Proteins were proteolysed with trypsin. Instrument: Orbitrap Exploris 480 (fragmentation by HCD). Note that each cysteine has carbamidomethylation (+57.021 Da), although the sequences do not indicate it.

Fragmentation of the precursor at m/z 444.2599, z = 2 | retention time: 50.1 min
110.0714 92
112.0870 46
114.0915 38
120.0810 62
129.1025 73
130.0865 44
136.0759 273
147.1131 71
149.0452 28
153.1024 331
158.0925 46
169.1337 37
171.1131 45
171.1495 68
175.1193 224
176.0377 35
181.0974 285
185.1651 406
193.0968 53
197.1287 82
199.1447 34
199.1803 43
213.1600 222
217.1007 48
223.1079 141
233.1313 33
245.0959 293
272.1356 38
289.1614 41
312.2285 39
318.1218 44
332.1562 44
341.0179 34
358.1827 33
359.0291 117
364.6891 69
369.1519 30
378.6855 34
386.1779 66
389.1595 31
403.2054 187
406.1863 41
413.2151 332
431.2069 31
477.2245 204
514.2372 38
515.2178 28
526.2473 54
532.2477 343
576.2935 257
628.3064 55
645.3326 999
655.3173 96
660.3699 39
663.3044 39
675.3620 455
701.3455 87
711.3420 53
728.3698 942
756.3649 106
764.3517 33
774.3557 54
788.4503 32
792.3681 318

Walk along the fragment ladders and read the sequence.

The precursor ion (m/z 444.2599, charge 2+) has a neutral mass of 886.505 Da.

y series, read from the C-terminus, starting from water plus a proton (19.018):
y1 175.1193: +156.1015 = R
y3 406.1863: +231.0670 = a gap consistent with A + C(+57.02)
y4 477.2245: +71.0382 = A
y5 576.2935: +99.0690 = V
y6 675.3620: +99.0685 = V
y7 788.4503: +113.0883 = L/I
Going from the last y ion to the whole peptide (MH+): 99.06 = V

b ladder from the N-terminus, baseline proton = 1.007:
b2 213.1600: +212.1527 = a gap consistent with L/I + V
b3 312.2285: +99.0685 = V

From these steps alone: VLVVA[231.0670]R. Each L may be isoleucine.

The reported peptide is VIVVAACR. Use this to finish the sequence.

Gap 231.0670 -> AC(+57.02) (231.068)
The peptide's calculated mass is 886.506 Da.

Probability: 0.99
Peak annotations: 112.0870 imm R-17 | 158.0925 y1-17 | 175.1193 y1 | 185.1651 a2 | 213.1600 b2 | 312.2285 b3 | 318.1218 y2-17 | 389.1595 y3-17 | 406.1863 y3 | 477.2245 y4 | 576.2935 y5 | 675.3620 y6 | 788.4503 y7